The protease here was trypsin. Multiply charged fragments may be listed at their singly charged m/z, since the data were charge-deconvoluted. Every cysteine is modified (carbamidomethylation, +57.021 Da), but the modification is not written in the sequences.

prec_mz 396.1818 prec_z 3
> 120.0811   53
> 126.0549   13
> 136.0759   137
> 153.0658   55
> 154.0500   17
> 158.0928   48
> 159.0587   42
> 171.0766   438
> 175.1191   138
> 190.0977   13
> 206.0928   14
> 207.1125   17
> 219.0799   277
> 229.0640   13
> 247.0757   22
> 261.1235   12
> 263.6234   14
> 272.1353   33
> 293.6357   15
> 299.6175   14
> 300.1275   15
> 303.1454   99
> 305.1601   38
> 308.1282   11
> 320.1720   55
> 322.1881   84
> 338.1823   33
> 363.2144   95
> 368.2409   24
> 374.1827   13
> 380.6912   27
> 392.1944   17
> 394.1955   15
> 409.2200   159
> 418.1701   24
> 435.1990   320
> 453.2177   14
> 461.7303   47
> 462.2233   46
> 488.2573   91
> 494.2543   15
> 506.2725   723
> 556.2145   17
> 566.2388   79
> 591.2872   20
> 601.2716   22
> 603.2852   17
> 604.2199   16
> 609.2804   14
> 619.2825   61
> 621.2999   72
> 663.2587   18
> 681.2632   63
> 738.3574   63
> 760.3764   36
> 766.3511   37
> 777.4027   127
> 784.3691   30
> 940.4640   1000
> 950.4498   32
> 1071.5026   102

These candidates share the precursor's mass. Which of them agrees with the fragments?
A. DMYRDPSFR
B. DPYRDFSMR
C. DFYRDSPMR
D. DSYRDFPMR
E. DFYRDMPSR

Option A, DMYRDPSFR.

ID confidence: confident, 99%
Annotated peaks: Imm-F = 120.0811 | Imm-Y = 136.0759 | y1-NH3 = 158.0928 | y1 = 175.1191 | a2 = 219.0799 | b2-H2O = 229.0640 | b2 = 247.0757 | internal RD = 272.1353 | y2-NH3 = 305.1601 | internal YR = 320.1720 | y2 = 322.1881 | y6-NH3 2+ = 380.6912 | y3-NH3 = 392.1944 | y3 = 409.2200 | internal YRD = 435.1990 | y7-H2O 2+ = 461.7303 | y7-NH3 2+ = 462.2233 | y4-H2O = 488.2573 | y4 = 506.2725 | b4 = 566.2388 | y5-H2O = 603.2852 | y5 = 621.2999 | b5-H2O = 663.2587 | b5 = 681.2632 | y6-NH3 = 760.3764 | y6 = 777.4027 | y7 = 940.4640 | y8 = 1071.5026